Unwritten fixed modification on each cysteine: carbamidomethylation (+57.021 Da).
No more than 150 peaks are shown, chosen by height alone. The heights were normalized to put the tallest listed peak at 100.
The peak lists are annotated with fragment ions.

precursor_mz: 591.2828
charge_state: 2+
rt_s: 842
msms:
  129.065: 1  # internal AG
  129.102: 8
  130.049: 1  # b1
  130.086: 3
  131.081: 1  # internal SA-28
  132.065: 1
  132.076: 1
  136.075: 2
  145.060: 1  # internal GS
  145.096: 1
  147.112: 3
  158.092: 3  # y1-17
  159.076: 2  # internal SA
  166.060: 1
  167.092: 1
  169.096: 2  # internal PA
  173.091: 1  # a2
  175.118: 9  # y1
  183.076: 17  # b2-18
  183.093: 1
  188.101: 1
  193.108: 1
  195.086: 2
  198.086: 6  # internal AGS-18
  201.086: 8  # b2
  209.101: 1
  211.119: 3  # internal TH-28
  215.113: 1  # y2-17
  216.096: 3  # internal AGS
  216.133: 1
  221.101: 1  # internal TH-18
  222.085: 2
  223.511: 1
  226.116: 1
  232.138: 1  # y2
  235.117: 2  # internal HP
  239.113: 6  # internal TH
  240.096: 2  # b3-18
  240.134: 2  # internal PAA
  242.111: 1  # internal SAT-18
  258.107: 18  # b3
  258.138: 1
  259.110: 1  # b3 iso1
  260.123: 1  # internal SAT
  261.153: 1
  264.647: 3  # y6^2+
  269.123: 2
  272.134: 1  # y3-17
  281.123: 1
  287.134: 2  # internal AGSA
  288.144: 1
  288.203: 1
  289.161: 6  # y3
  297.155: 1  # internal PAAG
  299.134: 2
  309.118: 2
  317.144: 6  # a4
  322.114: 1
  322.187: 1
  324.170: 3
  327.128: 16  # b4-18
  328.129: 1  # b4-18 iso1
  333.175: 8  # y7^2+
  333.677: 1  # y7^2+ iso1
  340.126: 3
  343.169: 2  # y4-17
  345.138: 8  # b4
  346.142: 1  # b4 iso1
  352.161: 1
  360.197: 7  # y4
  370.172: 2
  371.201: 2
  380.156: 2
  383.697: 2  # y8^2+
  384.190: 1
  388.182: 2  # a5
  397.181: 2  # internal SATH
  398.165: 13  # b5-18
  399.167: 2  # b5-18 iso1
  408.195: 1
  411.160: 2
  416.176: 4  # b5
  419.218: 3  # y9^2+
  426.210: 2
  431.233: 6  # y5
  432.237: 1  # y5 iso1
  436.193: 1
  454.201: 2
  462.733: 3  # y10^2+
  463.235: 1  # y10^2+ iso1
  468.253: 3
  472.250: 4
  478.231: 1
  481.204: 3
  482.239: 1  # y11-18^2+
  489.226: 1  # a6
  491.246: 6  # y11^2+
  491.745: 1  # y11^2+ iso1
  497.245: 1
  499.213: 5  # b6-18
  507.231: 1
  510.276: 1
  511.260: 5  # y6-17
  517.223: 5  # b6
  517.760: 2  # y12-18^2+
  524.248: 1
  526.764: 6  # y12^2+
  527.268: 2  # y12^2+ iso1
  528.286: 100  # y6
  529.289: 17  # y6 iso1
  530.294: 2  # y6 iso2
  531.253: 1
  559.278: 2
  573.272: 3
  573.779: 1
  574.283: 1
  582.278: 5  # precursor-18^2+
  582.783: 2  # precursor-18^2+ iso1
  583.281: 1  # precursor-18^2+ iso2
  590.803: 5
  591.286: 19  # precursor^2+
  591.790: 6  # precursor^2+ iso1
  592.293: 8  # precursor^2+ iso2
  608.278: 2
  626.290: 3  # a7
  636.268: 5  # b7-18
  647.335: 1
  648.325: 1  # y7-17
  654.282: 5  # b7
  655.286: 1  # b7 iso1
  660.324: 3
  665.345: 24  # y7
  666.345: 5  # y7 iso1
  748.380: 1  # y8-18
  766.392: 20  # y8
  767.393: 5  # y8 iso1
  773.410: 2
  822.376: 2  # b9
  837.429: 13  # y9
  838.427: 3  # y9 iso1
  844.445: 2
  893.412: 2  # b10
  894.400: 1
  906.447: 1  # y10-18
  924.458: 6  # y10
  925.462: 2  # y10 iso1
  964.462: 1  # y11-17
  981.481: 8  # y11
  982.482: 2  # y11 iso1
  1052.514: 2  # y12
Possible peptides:
* [Acetyl]-SAGSATHPAAGGR [0.99]
Modified residues: acetylation on the N-terminus | Molecular formula: C47H76N18O18 | Monoisotopic mass: 1180.5585 Da | Mass error: -6.3 ppm | Backbone bonds with an ion: 12 of 12 | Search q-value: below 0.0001 | From protein: KH homology domain-containing protein 4 (Khdc4, Q3TCX3) | Residues: 2-14 | Precursor neutral mass: 1180.551 Da | Order not shown by the fragments: none

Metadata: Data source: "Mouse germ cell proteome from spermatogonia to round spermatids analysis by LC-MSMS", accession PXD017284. The sample was obtained from Mus musculus. Proteomic profiling of mouse male germ cells isolated at nine sub-stages of spermatogenesis, from spermatogonia through meiosis to round spermatids. Each sample's peptides were split into five high-pH fractions and each fraction was analysed three times. Sample details: material: male germ cells; fraction: fraction 1. Cleavage enzyme: trypsin. Instrument used: Q Exactive HF. Fragmentation used: HCD.